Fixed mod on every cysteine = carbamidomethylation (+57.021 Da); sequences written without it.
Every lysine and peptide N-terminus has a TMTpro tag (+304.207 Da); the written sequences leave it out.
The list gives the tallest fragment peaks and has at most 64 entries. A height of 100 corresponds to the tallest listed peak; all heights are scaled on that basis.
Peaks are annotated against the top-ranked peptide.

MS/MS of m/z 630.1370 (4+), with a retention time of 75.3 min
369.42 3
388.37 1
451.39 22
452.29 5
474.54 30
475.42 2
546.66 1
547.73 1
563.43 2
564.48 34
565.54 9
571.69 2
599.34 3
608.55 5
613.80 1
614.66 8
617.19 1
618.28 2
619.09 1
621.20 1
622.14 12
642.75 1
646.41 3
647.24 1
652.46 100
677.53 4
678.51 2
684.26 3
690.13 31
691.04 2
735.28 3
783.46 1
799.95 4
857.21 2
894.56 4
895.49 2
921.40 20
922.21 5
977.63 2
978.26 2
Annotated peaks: 564.48 y2 | 474.54 b3++ | 451.39 y1 | 921.40 b11++ | 622.14 b6++ | 565.54 y2 isotope | 452.29 y1 isotope | 677.53 y3 | 369.42 b1++ | 735.28 b8++ | 857.21 b10++ | 678.51 y3 isotope
Interpretation: KPLPPTPEEDQILK
Estimated probability: 99%
Close rivals: none
Molecular formula: C97[13C]21H196N20[15N]6O32; Calculated monoisotopic mass: 2516.5036 Da; Precursor mass error: +6.1 ppm; Intensity explained: 43%; Backbone bonds with an ion: 8 of 13; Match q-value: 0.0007; Protein match: Tyrosine-protein kinase BTK (BTK, Q06187); Location: 186-199; Taxon: Homo sapiens; Observed mass: 2516.519 Da; Order not fixed by the main ion series: P2-L3, P4-T6, P7-E8, E9-D10

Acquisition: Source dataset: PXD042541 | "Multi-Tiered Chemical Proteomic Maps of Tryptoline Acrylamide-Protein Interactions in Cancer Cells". Derived from Homo sapiens. The sample: strain: Ramos; material: cells. Cleavage enzyme: trypsin. Frag. method: CID. Fragment tolerance: 0.5 m/z.